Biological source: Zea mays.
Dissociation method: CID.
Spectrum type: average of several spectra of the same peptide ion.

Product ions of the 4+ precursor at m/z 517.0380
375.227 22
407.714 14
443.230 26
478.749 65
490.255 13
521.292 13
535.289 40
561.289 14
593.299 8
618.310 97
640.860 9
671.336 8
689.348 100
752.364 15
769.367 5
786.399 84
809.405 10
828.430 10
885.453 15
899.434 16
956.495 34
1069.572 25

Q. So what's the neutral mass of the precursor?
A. (m/z − 1.00728) × 4 = 2064.123 Da.

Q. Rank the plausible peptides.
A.
1. AAVLNHHAAALPLPAGADLSR	secure, 99%

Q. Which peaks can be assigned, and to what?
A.
375.23,y(3)+
407.71,b(8)++
443.23,b(9)++
478.75,b(10)++
490.26,y(4)+
535.29,b(11)++
561.29,y(5)+
618.31,y(6)+
671.34,y(7)-H2O+
689.35,y(7)+
769.37,y(8)-NH3+
786.40,y(8)+
885.45,b(9)+
956.50,b(10)+
1069.57,b(11)+

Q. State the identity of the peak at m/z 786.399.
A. The ion observed at m/z 786.399 is y(8)+. It represents the last 8 residues (PAGADLSR), charge 1+.

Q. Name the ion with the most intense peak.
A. At m/z 689.348: y(7)+, corresponding to the last 7 residues (AGADLSR), charge 1+.